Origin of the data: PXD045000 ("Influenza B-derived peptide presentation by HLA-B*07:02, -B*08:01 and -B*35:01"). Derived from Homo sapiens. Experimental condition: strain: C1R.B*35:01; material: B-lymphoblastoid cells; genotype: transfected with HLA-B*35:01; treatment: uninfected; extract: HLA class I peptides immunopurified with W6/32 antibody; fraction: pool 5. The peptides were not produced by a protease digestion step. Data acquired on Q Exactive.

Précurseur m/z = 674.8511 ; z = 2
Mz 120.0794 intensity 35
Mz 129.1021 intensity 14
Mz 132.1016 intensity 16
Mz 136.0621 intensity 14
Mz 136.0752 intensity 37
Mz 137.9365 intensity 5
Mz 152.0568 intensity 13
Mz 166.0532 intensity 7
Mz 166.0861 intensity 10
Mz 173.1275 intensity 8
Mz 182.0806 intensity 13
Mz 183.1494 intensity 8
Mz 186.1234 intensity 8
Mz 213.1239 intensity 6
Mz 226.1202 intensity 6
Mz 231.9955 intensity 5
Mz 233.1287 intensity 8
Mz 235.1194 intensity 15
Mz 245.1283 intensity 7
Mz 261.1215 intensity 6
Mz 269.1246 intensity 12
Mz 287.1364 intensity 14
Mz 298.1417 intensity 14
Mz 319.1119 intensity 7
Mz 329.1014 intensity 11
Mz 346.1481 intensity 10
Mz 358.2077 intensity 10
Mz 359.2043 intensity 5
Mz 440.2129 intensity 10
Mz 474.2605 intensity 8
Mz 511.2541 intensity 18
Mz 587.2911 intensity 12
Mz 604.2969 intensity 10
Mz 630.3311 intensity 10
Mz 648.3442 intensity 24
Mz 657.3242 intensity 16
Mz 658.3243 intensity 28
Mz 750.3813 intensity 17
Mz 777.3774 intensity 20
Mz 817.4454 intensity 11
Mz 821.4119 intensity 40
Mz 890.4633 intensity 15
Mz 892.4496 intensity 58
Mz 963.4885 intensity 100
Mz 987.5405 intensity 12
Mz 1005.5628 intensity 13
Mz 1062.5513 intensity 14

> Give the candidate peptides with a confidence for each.
#1 ATNVAAAFEEAVR (confident)

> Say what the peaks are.
120.08 is immonium F | 269.12 is b3-H2O | 287.14 is b3 | 440.21 is b5-NH3 | 474.26 is y4 | 511.25 is b6-NH3 | 630.33 is y12-H2O²⁺ | 750.38 is y6 | 821.41 is y7 | 892.45 is y8 | 963.49 is y9 | 1062.55 is y10

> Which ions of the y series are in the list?
y4, y6, y7, y8, y9 and y10.

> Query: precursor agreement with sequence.
Calculated m/z: 674.8464; error: +6.9 ppm.

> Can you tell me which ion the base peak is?
The peak at m/z 963.4885 is the ion y9, which here means the last 9 residues (AAAFEEAVR), charge 1+.

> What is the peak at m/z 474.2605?
The ion y4 gives the peak at m/z 474.2605; it corresponds to the last 4 residues (EAVR), charge 1+.